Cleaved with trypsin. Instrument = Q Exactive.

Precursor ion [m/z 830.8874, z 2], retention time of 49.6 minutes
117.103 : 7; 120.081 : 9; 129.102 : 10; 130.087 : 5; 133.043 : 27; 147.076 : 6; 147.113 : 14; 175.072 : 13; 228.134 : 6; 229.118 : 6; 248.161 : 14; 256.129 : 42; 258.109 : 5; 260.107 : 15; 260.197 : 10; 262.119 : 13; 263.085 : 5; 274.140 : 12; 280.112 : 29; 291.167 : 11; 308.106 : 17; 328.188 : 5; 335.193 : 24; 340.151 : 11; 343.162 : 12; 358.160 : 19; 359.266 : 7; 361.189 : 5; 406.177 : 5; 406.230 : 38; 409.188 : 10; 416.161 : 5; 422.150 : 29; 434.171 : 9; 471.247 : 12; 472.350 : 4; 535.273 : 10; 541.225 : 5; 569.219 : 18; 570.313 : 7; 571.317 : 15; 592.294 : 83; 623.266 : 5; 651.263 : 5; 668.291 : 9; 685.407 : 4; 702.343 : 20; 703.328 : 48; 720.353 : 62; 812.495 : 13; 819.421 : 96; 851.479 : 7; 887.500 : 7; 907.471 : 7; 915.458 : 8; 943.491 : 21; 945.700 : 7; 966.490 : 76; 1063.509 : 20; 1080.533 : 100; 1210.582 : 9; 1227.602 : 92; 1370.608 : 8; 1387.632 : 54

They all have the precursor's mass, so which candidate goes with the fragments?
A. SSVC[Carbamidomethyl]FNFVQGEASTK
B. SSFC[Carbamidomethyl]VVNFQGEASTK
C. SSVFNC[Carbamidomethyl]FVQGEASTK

Option A, SSVC[Carbamidomethyl]FNFVQGEASTK.

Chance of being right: 99%
Fragment ions: 120.08 [immonium F], 129.10 [y1-H2O], 130.09 [y1-NH3], 133.04 [immonium C(cam)], 147.08 [a2], 147.11 [y1], 175.07 [b2], 228.13 [VQ internal], 248.16 [y2], 256.13 [b3-H2O], 258.11 [GEA internal], 260.11 [VC[Carbamidomethyl] internal], 262.12 [FN internal], 274.14 [b3], 280.11 [C[Carbamidomethyl]F-CO internal], 308.11 [C[Carbamidomethyl]F internal], 335.19 [y3], 361.19 [NFV internal], 406.18 [a4], 406.23 [y4], 409.19 [FNF internal], 416.16 [b4-H2O], 422.15 [C[Carbamidomethyl]FN internal], 434.17 [b4], 535.27 [y5], 569.22 [C[Carbamidomethyl]FNF internal], 592.29 [y6], 702.34 [y7-H2O], 703.33 [y7-NH3], 720.35 [y7], 819.42 [y8], 966.49 [y9], 1063.51 [y10-NH3], 1080.53 [y10], 1210.58 [y11-NH3], 1227.60 [y11], 1370.61 [y12-NH3], 1387.63 [y12]